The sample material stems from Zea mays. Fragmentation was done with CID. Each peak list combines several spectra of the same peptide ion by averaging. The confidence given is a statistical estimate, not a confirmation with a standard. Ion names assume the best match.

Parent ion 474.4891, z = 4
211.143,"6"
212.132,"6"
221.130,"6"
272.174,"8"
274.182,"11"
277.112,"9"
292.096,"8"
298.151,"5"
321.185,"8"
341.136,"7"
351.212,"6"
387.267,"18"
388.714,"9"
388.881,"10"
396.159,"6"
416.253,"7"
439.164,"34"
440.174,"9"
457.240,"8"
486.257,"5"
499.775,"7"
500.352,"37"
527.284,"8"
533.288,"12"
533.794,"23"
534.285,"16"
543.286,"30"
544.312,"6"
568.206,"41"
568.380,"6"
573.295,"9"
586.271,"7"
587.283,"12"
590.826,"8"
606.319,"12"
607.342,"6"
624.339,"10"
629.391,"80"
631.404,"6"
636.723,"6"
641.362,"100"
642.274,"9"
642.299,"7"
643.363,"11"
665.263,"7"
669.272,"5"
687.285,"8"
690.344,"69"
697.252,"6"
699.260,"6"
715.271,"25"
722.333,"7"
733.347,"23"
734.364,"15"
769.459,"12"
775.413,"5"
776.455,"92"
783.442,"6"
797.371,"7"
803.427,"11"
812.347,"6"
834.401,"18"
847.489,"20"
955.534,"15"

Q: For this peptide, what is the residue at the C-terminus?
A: Arginine, symbol R.

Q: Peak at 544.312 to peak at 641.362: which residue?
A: A difference of 97.050 is observed; it matches proline (P), residue mass 97.053.

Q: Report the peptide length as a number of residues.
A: Residues: 15.

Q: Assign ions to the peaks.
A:
416.253  y4
544.312  y5
641.362  y6
321.185  y6 2+
769.459  y7
955.534  y8
590.826  y10 2+
486.257  y12 3+
439.164  b3
568.206  b4
715.271  b5
527.284  y5-NH3
624.339  y6-NH3
533.794  y9-NH3 2+
697.252  b5-H2O
687.285  a5
440.174  b3 13C

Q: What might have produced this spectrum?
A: DWHEFPQWKPQGLAR
Confidence: 99%